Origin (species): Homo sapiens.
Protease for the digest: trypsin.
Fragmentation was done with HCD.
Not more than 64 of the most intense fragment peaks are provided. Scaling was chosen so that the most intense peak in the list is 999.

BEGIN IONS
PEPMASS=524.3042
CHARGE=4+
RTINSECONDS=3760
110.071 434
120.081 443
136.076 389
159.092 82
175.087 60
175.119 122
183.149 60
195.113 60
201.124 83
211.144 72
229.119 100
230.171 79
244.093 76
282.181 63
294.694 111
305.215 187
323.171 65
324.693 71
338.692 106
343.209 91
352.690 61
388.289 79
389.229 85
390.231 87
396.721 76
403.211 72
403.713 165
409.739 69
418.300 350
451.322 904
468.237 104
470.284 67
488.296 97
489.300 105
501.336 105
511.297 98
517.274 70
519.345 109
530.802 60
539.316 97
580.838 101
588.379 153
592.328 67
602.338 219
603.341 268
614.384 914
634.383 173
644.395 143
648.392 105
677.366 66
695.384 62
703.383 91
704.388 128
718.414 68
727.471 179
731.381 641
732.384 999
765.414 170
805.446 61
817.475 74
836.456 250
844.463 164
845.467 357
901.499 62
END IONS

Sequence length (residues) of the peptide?
Length: 13 residues.

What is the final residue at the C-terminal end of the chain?
It is lysine (K).

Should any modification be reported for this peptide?
Yes, it has a TMTpro tag on the N-terminus and a TMTpro tag on K13.

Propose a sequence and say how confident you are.
[TMTpro]-ITESSLVEITEHK[TMTpro]
Estimated confidence: 0.99
Lower-ranked matches: n/a

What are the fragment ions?
immonium H at 110.071 | y2++ at 294.694 | tag ion at 305.215 | y4++ at 409.739 | b1 at 418.300 | y1 at 451.322 | b2-H2O at 501.336 | b2 at 519.345 | y6++ at 530.802 | y2 at 588.379 | b3 at 648.392

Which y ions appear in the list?
y1, y2, y4 and y6.

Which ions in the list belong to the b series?
b1, b2 and b3.